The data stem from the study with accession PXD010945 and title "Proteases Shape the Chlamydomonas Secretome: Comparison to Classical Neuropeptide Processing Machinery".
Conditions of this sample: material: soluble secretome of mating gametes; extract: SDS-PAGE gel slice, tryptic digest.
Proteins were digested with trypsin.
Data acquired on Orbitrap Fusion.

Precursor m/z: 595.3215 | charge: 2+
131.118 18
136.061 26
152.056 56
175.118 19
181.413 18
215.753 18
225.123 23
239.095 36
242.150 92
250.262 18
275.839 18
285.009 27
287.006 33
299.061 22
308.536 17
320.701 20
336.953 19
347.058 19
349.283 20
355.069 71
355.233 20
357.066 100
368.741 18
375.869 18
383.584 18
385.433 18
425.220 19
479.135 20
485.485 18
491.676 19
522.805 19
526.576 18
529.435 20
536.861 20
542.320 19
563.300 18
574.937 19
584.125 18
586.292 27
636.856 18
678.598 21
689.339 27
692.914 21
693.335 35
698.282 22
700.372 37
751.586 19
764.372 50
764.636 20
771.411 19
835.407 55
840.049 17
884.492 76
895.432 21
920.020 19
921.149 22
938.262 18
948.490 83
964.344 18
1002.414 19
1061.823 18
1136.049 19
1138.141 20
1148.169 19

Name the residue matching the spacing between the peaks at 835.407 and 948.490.
A difference of 113.083 is observed; it matches leucine or isoleucine (L/I), residue mass 113.084.

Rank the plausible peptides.
- LQLAAVM[Oxidation]SGQR 99%

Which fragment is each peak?
y1 175.118; b2-NH3 225.123; b2 242.150; b3 355.233; y6 693.335; y7-CH4SO 700.372; y7 764.372; y8-CH4SO 771.411; y8 835.407; y9-CH4SO 884.492; y9 948.490

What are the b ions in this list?
b2 and b3.

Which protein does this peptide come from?
Importin N-terminal domain-containing protein (CHLRE_02g084650v5, A0A2K3E0S6), residues 1320 to 1330.